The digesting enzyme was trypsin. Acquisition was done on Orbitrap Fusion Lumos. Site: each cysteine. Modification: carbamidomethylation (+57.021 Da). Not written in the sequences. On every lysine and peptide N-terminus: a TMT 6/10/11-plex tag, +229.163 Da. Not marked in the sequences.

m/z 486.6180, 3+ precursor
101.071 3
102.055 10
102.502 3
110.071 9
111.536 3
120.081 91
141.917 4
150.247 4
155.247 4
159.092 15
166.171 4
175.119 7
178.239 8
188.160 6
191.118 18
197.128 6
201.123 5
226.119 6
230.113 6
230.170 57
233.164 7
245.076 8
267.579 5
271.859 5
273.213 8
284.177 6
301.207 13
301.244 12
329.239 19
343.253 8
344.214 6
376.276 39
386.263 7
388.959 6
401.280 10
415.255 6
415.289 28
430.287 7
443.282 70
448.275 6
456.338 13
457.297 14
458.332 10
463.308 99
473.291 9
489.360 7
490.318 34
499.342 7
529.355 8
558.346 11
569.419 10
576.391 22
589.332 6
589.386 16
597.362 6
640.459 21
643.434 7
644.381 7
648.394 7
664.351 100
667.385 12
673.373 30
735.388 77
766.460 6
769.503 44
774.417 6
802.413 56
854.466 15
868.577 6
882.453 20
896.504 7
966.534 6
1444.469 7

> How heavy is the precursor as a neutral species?
The value is 1456.832 Da, the product of (m/z − 1.00728) and 3.

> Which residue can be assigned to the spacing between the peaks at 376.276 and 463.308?
Gap 87.032: serine (S), residue mass 87.032.

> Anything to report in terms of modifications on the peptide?
The answer is no.

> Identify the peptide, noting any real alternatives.
AFTDAFLSK
Match confidence: very strong, 99%
Could also be: none close

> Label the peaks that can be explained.
immonium F = 120.081, intact tag = 230.170, a1 = 273.213, b1 = 301.207, y1 = 376.276, b2 = 448.275, y2 = 463.308, y3 = 576.391, b4 = 664.351, b5 = 735.388, a6 = 854.466, b6 = 882.453